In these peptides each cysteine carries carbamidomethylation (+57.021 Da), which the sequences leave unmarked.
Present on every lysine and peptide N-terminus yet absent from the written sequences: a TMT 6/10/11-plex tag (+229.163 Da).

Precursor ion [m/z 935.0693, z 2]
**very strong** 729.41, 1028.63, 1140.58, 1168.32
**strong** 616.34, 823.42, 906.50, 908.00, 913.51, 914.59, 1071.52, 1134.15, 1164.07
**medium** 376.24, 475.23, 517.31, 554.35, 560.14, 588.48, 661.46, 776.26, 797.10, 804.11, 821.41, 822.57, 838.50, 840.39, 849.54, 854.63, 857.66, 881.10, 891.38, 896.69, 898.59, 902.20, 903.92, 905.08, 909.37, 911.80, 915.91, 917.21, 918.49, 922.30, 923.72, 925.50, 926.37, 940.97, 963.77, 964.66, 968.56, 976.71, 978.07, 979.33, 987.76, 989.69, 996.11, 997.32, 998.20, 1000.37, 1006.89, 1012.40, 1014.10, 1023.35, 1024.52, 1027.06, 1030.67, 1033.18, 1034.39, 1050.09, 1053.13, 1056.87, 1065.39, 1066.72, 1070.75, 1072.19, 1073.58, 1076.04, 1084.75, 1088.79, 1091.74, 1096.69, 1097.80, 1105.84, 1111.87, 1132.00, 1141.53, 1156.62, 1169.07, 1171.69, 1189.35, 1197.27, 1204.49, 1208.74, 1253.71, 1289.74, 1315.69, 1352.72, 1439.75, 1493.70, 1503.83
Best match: TVSVLPEGPVWVK - almost certain
Elemental formula: C83[13C]8H147N17[15N]2O22 | Calculated monoisotopic mass: 1868.1177 Da | Precursor error: +3.4 ppm | Bonds covered: 7 of 12 | Source protein: Basement membrane-specific heparan sulfate proteoglycan core protein (HSPG2, P98160) | Protein positions: 3113-3125 | Taxon: Homo sapiens | Precursor neutral mass: 1868.124 Da | Cleavage: one end was not made by the enzyme
Ion assignments:
m/z 376.24: y1
m/z 475.23: y2
m/z 661.46: y3
m/z 1140.58: y8
m/z 1253.71: y9
m/z 1352.72: y10
m/z 1439.75: y11
m/z 517.31: b3
m/z 616.34: b4
m/z 729.41: b5
m/z 1208.74: b10
m/z 1141.53: y8 M+1

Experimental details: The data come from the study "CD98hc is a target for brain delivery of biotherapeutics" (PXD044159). The sample was obtained from Homo sapiens. Digestion protease: trypsin. MS instrument: Orbitrap Fusion | fragmentation: CID. Low-resolution MS/MS; allow 0.5 m/z on fragment masses.